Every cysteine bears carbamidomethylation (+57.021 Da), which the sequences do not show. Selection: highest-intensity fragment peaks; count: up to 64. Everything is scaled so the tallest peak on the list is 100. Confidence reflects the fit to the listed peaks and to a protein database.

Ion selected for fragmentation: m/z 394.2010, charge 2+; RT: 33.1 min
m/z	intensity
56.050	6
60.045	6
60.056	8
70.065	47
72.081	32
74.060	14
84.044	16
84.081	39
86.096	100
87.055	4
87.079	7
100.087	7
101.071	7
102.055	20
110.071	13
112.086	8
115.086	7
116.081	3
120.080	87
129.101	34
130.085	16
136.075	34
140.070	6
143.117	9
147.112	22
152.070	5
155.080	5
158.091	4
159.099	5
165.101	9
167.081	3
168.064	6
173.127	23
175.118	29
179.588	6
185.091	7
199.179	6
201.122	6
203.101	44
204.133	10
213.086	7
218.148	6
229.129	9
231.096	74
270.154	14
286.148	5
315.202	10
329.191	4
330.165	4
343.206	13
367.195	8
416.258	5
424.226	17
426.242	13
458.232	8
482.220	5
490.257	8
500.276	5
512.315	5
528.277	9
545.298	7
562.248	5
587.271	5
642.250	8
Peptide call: SIEDPAR (confidence 0.40); alternatively ISEDPAR (confidence 0.35)
Neutral mass: 786.387 Da
Marked peaks (first sequence): {"imm(L/I)": 86.096, "imm(P)": 70.065, "y1": 175.118, "a2": 173.127, "imm(E)": 102.055, "imm(E-H2O)": 84.044, "y3": 343.206, "y2-NH3": 229.129, "y4": 458.232, "imm(R-NH3)": 112.086, "b2": 201.122, "a1": 60.045, "y5": 587.271, "b3": 330.165, "y1-NH3": 158.091}

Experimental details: Sample from Mus musculus. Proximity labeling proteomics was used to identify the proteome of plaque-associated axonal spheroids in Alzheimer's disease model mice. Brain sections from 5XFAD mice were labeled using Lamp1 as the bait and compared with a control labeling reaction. Digestion: trypsin. Fragmentation by HCD; spectra measured on Q Exactive.